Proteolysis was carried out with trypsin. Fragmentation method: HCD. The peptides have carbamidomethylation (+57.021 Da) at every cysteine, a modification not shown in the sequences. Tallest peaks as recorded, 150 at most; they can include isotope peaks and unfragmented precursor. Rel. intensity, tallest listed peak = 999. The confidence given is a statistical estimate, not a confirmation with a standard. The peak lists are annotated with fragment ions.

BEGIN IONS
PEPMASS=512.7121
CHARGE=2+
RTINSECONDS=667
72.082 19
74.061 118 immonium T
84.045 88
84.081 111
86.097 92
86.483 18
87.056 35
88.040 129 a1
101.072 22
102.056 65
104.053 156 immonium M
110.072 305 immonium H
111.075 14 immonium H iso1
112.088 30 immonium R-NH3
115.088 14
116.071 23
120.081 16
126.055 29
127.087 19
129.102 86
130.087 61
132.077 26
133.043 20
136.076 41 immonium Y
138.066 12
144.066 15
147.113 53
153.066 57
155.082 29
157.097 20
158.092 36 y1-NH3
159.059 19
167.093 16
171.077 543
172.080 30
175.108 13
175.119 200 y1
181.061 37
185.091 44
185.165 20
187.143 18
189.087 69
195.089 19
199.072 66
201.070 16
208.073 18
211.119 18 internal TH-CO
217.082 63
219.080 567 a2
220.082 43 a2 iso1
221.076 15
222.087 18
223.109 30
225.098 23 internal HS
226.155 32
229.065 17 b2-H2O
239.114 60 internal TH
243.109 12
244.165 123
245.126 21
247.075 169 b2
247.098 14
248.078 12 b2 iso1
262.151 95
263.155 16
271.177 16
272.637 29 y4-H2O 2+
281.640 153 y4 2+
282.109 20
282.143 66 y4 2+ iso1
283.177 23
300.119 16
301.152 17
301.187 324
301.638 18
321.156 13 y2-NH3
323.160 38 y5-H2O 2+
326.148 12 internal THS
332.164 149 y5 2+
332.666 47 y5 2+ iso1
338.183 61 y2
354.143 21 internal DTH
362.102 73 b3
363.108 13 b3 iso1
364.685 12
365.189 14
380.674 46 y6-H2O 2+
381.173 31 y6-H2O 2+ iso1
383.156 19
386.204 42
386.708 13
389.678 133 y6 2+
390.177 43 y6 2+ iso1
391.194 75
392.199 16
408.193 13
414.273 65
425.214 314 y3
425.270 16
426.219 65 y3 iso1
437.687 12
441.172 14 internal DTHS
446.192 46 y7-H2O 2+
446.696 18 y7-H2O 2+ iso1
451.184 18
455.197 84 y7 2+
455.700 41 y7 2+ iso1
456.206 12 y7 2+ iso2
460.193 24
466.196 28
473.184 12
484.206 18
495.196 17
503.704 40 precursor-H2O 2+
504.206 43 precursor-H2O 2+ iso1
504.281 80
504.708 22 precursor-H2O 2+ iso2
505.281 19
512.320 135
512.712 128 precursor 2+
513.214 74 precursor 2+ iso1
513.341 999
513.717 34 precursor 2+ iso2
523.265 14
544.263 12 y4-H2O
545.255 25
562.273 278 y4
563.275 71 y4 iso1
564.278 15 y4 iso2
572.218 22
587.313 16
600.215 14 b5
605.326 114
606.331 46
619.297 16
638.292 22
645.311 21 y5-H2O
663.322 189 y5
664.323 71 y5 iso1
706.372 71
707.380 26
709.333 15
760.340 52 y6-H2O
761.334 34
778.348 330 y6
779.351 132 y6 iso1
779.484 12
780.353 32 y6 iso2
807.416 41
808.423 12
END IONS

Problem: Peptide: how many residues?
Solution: It contains 8 residues.

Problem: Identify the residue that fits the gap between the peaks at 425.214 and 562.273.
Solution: The two peaks differ by 137.059; this matches histidine (H), residue mass 137.059.

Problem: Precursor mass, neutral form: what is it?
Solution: (m/z − 1.00728) × 2 = 1023.410 Da.

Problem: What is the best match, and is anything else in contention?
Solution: DMDTHSYR - secure
Likely co-fragmented peptide: ESTTTLESR [z=2] - b2 217.08, y2 262.15, y3 391.19, y4 504.28, y5 605.33, y6 706.37, y7 807.42